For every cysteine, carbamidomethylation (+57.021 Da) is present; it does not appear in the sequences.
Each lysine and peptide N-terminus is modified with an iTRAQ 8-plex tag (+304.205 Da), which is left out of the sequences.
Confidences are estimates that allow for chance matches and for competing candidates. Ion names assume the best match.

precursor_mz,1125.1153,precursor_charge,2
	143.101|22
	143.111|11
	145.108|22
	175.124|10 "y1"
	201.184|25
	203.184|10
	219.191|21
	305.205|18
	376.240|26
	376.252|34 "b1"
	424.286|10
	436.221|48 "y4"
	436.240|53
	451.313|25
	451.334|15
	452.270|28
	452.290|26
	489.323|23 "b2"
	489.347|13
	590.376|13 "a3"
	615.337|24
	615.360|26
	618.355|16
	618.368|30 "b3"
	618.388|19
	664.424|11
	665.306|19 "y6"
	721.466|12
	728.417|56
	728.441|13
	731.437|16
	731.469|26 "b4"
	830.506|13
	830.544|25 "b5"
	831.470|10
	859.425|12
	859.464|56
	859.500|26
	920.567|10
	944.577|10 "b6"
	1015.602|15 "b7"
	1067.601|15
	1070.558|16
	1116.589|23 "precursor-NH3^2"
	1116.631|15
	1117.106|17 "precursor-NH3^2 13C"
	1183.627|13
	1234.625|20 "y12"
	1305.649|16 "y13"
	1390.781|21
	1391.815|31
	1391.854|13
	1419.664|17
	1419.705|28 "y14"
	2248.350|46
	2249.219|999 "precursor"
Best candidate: ALELVNAGATNLINDGGFR [99%]
Matched intensity: 62% | Bonds covered: 10 of 18 | Precursor neutral mass: 2248.216 Da
Likely interfering peptide: FYIMPNIFGAAGGGVK, 2+, precursor 1125.63. Ions: 664.424 (y4) | 721.466 (y5) | 728.441 (b3) | 859.464 (b4) | 1070.558 (b6) | 1391.815 (y12)

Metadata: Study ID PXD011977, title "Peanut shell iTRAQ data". Taxon: Arachis hypogaea. The digest was prepared with trypsin. The data come from TripleTOF 5600.